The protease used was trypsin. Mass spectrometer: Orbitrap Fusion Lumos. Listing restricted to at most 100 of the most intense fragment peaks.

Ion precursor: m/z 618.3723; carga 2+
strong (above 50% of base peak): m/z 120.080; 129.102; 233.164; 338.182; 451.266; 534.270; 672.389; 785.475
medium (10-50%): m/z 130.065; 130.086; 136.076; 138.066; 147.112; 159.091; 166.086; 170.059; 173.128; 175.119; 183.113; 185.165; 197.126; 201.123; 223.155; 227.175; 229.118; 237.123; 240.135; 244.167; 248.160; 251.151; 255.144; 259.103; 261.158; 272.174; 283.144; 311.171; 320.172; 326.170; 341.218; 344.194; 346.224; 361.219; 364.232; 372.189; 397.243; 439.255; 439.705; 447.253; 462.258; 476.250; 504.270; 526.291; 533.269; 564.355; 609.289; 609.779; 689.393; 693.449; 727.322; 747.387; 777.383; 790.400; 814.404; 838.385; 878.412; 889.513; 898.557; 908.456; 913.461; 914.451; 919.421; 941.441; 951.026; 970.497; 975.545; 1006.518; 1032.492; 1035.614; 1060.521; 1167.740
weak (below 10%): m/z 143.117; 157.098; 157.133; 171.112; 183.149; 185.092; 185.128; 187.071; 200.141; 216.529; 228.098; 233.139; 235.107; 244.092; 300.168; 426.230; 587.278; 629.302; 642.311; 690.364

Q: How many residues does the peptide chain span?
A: A total of 11 residues.

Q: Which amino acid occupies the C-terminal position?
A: That is lysine (K).

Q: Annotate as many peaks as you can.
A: 147.112 (y1 +K); 248.160 (y2 +T); 462.258 (y4 +DV); 672.389 (y6 +PL); 785.475 (y7 +L); 898.557 (y8 +I); 1035.614 (y9 +H); 201.123 (b2 +SL); 338.182 (b3 +H); 451.266 (b4 +I); 564.355 (b5 +L); 889.513 (b8 +PLD); 129.102 (y1-H2O); 130.086 (y1-NH3); 183.113 (b2-H2O); 320.172 (b3-H2O); 173.128 (a2); 326.170 (PLD internal); 364.232 (LHI internal); 439.255 (LPLD internal)

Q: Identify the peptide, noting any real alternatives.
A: SLHILPLDVTK (0.99)

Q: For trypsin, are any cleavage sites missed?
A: No site was missed.

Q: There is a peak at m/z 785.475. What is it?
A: m/z 785.475: y7, the last 7 residues (LPLDVTK), charge 1+.